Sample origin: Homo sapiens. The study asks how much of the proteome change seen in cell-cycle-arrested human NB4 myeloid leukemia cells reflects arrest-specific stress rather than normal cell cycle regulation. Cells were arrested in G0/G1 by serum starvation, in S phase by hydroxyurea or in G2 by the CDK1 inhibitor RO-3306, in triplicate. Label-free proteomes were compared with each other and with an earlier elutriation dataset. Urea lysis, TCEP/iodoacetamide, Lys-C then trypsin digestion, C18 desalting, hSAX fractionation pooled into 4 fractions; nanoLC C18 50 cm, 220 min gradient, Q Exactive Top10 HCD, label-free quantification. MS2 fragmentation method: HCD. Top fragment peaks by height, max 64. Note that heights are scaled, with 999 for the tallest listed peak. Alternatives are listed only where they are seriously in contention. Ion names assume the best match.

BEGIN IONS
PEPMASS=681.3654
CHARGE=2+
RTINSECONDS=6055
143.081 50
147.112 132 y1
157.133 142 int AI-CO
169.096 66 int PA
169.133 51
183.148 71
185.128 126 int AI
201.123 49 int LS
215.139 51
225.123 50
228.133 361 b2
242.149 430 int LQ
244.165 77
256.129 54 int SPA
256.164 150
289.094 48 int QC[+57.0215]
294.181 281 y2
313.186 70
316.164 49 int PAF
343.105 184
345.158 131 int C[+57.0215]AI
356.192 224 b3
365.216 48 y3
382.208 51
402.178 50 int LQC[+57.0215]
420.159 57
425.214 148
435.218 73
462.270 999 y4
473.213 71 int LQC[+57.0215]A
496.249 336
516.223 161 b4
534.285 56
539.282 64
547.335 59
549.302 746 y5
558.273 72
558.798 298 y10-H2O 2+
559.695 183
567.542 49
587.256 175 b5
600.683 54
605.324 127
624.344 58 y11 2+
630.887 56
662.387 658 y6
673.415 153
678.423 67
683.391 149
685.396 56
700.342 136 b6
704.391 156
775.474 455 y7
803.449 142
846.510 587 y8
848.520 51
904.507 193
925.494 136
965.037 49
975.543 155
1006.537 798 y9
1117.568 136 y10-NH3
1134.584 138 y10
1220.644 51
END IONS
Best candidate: [+43.0058]-ALQC[+57.0215]AILSPAFK (99%)
Elemental formula: C61H100N16O17S; Calculated monoisotopic mass: 1360.7173 Da; Error: -0.8 ppm; Cleavages seen: 11 of 11